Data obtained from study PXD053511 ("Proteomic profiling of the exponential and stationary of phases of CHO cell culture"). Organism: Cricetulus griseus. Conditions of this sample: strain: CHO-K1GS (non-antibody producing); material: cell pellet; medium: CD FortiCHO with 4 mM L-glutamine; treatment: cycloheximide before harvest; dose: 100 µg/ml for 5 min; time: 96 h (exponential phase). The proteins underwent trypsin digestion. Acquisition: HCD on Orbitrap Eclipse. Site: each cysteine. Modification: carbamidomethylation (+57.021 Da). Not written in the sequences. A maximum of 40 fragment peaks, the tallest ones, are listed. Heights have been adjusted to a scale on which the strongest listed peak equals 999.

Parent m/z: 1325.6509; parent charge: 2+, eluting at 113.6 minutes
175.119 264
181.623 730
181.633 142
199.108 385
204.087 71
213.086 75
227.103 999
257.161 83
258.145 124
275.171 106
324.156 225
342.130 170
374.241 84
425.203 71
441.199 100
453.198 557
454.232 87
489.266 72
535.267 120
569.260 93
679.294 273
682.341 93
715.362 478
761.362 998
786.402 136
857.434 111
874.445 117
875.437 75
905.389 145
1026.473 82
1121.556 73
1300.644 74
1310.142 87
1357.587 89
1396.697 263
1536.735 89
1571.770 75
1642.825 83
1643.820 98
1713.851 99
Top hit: LSSLEEFMAANNNLELIPESLCR
Assignment confidence: 0.90
Modified residues: only the fixed ones
Explained intensity: 25%
Bonds covered: 7 of 22
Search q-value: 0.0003
Precursor neutral mass: 2649.287 Da
Stretches of unproven order: L1-M8, N11-L16, P18-E19, S20-C22
Assigned peaks: 761.362 (y6), 175.119 (y1), 786.402 (y13^2), 535.267 (y4), 874.445 (y7), 857.434 (y15^2), 1713.851 (y15), 1643.820 (y14 isotope), 1642.825 (y14)